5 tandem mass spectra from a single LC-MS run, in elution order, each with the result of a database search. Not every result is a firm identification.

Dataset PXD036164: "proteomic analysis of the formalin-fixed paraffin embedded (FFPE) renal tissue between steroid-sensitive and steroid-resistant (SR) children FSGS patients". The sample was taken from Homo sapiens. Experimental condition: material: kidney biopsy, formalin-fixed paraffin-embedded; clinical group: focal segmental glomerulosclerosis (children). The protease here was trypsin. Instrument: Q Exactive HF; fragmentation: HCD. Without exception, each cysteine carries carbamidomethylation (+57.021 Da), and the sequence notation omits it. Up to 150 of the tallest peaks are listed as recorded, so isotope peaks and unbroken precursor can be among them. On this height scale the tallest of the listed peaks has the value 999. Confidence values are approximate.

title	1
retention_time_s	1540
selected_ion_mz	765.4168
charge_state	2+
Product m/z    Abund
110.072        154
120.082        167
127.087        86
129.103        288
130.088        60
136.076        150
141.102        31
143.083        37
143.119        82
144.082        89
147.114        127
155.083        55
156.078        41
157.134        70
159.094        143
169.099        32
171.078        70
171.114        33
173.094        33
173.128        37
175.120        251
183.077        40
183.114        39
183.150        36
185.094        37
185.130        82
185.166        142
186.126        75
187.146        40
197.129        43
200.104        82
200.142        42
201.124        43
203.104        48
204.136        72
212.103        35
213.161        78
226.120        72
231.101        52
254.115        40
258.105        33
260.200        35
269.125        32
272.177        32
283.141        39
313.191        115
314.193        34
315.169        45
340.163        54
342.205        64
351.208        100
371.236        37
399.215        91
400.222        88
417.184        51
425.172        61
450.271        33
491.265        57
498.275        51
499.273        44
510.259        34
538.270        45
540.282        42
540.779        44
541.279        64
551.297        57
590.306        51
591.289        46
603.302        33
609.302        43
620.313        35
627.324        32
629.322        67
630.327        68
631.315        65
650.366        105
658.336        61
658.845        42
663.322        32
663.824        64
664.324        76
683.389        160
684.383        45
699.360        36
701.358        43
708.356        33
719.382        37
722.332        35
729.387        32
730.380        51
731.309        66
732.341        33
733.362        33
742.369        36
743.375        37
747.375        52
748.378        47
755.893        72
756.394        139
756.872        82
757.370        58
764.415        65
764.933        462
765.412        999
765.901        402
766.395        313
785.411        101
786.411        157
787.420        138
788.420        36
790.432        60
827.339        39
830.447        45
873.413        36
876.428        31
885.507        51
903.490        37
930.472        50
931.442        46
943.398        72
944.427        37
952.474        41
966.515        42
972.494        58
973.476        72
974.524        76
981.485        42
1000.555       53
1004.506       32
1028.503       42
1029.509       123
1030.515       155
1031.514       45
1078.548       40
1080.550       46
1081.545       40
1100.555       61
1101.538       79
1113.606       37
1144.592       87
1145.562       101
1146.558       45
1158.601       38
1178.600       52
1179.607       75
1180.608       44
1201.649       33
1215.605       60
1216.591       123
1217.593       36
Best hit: unidentified

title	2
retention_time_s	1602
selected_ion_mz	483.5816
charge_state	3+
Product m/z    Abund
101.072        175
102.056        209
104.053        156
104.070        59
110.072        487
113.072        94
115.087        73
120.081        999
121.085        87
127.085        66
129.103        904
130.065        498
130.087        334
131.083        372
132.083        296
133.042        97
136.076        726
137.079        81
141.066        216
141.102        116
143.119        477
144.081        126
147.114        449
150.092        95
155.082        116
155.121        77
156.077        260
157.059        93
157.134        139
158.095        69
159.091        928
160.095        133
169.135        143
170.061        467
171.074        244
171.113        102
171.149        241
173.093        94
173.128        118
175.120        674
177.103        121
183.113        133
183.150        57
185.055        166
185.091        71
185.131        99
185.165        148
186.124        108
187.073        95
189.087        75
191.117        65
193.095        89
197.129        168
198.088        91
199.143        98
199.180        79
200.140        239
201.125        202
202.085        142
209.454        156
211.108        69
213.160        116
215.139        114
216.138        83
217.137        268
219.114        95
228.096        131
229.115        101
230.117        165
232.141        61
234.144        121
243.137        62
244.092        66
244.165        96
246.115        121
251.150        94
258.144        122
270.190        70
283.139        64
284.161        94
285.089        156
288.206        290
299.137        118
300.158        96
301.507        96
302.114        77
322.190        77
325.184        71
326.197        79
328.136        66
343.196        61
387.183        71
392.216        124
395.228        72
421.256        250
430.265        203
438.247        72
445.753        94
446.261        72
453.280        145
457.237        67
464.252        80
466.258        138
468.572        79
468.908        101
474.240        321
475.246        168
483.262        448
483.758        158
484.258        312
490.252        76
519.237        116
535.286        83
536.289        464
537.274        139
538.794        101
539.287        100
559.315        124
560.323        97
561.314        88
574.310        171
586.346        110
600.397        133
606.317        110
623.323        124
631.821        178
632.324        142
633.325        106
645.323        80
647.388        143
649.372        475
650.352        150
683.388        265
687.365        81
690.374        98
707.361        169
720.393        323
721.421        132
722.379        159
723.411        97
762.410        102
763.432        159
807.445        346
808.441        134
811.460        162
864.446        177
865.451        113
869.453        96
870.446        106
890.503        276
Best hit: WDAWNELK[Methyl]GTSK
Confidence in the match: very low
Next best: WDAWNE[Methyl]LKGTSK (very low)
Assigned peaks (best match): 102.06 = E immonium | 129.10 = y1-H2O | 130.09 = y1-NH3 | 147.11 = y1 | 159.09 = W immonium | 160.10 = W immonium+i | 216.14 = y2-H2O | 234.14 = y2 | 302.11 = b2 | 392.22 = y4 | 445.75 = y8(2+) | 538.79 = y9(2+) | 574.31 = y10(2+) | 623.32 = y11-NH3(2+) | 631.82 = y11(2+) | 632.32 = y11(2+)+i | 890.50 = y8

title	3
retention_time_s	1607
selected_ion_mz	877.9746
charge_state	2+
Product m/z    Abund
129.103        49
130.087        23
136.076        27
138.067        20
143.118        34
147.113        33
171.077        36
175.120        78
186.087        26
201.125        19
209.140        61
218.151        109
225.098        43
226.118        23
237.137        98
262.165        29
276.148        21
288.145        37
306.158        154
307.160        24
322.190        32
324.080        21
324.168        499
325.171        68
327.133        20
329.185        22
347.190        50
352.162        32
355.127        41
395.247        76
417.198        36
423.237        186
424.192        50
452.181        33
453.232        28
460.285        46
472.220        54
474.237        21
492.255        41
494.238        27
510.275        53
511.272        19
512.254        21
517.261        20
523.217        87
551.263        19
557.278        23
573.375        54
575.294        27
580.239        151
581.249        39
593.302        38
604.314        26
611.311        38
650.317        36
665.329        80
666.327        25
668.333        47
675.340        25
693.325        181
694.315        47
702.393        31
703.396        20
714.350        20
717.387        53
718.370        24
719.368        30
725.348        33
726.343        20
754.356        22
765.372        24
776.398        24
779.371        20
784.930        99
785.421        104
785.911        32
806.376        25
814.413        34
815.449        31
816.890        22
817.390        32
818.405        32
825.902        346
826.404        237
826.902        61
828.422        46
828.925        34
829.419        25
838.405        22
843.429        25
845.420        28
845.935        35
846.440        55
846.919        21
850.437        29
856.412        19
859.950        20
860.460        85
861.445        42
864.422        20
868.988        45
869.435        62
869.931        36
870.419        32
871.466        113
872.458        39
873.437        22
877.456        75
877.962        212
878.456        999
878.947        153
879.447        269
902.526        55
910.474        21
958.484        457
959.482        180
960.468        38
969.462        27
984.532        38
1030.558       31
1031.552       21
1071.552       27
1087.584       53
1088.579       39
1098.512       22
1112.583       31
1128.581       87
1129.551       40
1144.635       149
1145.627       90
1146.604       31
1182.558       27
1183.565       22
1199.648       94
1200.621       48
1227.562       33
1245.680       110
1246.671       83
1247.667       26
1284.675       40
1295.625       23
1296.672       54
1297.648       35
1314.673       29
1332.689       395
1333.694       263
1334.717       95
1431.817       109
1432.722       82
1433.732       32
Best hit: VSHVSTGGGASLELLE[Methyl]GK
Confidence in the match: moderate
Next best: VSHVSTGGGASLELLEGK[Methyl] (very low)
Assigned peaks (best match): 129.10 = y1-H2O | 130.09 = y1-NH3 | 147.11 = y1 | 186.09 = int GGA | 306.16 = b3-H2O | 307.16 = b3-H2O+i | 324.17 = b3 | 325.17 = b3+i | 329.19 = y3-H2O | 347.19 = y3 | 423.24 = b4 | 460.29 = y4 | 492.26 = b5-H2O | 510.28 = b5 | 593.30 = b6-H2O | 611.31 = b6 | 650.32 = b7-H2O | 668.33 = b7 | 702.39 = y6 | 703.40 = y6+i | 725.35 = b8 | 776.40 = b16(2+) | 784.93 = y16(2+) | 828.42 = y17(2+) | 828.93 = y17(2+)+i | 869.44 = precursor-NH3(2+) | 869.93 = precursor-NH3(2+)+i | 877.96 = precursor(2+) | 902.53 = y8 | 1030.56 = y10 | 1087.58 = y11 | 1088.58 = y11+i | 1144.64 = y12 | 1182.56 = b13 | 1183.57 = b13+i | 1245.68 = y13 | 1314.67 = y14-H2O | 1332.69 = y14 | 1333.69 = y14+i

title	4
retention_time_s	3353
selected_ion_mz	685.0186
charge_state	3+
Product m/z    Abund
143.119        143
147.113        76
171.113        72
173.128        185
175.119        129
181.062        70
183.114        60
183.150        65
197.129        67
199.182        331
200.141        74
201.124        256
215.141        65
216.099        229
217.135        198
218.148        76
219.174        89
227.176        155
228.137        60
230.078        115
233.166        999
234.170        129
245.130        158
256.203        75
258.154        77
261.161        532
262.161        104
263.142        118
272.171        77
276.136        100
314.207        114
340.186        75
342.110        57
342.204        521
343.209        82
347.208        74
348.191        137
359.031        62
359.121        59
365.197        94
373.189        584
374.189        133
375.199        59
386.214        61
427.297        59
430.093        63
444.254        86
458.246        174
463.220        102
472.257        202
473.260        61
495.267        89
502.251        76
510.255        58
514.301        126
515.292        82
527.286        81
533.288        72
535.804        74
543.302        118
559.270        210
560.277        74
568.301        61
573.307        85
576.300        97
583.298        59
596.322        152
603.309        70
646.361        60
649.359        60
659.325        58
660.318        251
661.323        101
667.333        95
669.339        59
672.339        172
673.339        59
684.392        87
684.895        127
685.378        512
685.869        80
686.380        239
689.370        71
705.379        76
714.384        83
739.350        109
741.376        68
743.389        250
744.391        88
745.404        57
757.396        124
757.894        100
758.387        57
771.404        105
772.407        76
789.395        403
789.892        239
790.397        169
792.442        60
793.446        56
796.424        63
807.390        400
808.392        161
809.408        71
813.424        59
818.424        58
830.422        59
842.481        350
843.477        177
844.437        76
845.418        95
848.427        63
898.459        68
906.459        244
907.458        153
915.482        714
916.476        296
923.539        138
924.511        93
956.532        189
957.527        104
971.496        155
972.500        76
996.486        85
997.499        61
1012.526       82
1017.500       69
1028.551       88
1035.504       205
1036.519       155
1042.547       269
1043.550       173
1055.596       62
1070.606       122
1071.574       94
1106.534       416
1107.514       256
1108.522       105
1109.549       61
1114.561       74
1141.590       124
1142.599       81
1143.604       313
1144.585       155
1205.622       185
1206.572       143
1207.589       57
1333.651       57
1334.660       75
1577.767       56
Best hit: unidentified

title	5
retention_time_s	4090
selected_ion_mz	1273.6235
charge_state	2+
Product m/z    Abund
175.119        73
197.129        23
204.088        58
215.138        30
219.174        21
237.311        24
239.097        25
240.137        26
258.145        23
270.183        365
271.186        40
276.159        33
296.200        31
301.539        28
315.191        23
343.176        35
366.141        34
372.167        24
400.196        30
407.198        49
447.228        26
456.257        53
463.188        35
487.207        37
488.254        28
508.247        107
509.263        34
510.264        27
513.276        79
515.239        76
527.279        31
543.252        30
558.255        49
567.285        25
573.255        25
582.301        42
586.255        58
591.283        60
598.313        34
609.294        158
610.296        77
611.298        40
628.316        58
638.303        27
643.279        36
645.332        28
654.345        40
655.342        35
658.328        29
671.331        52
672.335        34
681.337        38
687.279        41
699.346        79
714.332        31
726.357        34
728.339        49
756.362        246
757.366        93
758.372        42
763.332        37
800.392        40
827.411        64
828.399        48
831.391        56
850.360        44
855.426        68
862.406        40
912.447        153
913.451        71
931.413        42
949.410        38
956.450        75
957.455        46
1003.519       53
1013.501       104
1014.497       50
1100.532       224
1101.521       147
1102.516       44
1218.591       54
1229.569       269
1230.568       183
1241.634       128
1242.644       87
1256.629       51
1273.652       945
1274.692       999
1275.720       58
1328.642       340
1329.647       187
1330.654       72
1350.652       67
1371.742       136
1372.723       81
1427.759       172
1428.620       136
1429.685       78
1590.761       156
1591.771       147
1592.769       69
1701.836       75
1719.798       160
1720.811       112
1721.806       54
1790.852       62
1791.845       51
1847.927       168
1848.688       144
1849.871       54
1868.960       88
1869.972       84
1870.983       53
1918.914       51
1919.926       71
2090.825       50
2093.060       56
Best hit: IK[Formyl]WGDAGAEYVVESTGVFTTMEK
Confidence in the match: high
Next best: none
Monoisotopic mass: 2545.2047 Da; Error: +10.9 ppm
Assigned peaks: 258.15 = y2-H2O | 270.18 = b2 | 271.19 = b2+i | 276.16 = y2 | 343.18 = int K[Formyl]W | 400.20 = int K[Formyl]WG | 407.20 = y3 | 456.26 = b3 | 463.19 = int TTME | 508.25 = y4 | 513.28 = b4 | 591.28 = y5-H2O | 609.29 = y5 | 610.30 = y5+i | 611.30 = y5+2i | 628.32 = b5 | 681.34 = b6-H2O | 699.35 = b6 | 756.36 = b7 | 757.37 = b7+i | 758.37 = b7+2i | 827.41 = b8 | 855.43 = y7 | 912.45 = y8 | 913.45 = y8+i | 956.45 = b9 | 957.46 = b9+i | 1013.50 = y9 | 1014.50 = y9+i | 1100.53 = y10 | 1101.52 = b10-H2O | 1102.52 = b10-H2O+i | 1218.59 = b11 | 1229.57 = y11 | 1230.57 = y11+i | 1328.64 = y12 | 1329.65 = y12+i | 1330.65 = y12+2i | 1429.69 = b13-NH3 | 1590.76 = y14 | 1591.77 = y14+i | 1592.77 = y14+2i | 1701.84 = y15-H2O | 1719.80 = y15 | 1720.81 = y15+i | 1721.81 = y15+2i | 1790.85 = b17 | 1791.85 = b17+i | 1918.91 = y18 | 1919.93 = b18-H2O